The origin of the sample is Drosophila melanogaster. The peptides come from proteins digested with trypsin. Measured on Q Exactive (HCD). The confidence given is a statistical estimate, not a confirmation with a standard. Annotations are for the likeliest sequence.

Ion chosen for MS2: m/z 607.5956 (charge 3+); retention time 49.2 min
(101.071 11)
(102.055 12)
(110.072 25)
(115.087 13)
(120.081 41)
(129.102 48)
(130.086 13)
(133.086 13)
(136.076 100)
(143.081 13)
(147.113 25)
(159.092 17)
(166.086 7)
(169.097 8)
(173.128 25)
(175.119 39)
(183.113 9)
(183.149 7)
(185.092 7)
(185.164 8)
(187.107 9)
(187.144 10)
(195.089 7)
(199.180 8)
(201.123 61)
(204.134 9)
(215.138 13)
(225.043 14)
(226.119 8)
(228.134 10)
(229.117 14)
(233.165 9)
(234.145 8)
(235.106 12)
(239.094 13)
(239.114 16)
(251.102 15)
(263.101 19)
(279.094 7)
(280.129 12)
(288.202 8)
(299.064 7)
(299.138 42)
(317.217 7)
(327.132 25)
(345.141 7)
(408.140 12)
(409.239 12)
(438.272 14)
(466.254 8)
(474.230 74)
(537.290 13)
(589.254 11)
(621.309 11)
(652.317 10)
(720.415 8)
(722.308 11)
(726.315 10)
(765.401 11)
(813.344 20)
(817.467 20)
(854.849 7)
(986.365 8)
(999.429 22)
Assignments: 102.06 immonium E | 110.07 immonium H | 136.08 immonium Y | 159.09 immonium W | 173.13 a2 | 175.12 y1 | 183.11 b2-H2O | 201.12 b2 | 408.14 internal DYE | 474.23 y4 | 589.25 y5 | 726.32 y6 | 813.34 y7 | 999.43 y8
Top hit: ISDYEDVWSHDPSDR (prob. 99%)
Calculated monoisotopic mass: 1819.7649 Da | Precursor error: +0.0 ppm | Cleavages seen: 7 of 14 | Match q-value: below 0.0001 | Protein match: Protein sprint (spri, Q8MQW8) | Protein positions: 932-946 | Observed mass: 1819.765 Da | Stretches of unproven order: I1-S2, D3-V7, P12-D14